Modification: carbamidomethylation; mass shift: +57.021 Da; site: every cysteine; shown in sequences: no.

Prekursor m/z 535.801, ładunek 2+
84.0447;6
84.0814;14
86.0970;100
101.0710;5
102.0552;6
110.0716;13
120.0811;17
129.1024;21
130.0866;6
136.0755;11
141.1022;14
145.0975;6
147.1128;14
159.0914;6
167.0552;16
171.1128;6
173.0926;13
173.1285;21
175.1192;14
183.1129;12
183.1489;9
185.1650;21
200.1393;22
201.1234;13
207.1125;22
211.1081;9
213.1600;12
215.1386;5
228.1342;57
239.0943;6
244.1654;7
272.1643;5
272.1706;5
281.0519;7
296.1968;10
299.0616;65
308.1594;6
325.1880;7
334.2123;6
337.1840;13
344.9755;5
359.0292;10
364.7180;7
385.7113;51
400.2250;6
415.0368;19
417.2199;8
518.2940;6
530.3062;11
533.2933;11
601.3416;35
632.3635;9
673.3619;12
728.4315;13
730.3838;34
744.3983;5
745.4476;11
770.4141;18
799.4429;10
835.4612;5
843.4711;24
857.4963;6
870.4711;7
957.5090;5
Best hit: not identified
Neutral mass: 1069.587 Da

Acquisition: Proteolytic enzyme: trypsin. The instrument used was Q Exactive HF.